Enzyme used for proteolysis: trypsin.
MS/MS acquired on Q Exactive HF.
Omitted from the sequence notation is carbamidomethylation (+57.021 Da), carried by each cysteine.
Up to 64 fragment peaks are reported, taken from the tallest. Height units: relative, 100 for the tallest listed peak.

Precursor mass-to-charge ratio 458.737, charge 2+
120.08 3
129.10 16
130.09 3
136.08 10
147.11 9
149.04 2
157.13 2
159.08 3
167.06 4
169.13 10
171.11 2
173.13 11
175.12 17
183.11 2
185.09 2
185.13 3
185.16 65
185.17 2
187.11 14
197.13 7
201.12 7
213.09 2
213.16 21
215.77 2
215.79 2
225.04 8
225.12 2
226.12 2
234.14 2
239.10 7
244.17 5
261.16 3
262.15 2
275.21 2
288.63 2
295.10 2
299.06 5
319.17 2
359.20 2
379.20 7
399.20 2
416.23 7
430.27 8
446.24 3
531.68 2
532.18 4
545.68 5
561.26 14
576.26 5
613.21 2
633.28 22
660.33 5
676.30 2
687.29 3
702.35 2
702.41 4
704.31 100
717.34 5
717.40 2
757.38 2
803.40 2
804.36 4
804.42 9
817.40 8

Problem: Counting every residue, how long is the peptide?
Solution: Peptide length = 9 residues.

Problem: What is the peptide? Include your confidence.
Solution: VIAGCGPSR - 0.99

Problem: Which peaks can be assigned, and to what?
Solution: 175.12 y1; 262.15 y2; 359.20 y3; 416.23 y4; 576.26 y5; 288.63 y5(2+); 633.28 y6; 704.31 y7; 817.40 y8; 213.16 b2; 399.20 y4-NH3; 687.29 y7-NH3; 185.16 a2; 157.13 internal IA-CO; 185.09 internal PS; 185.13 internal IA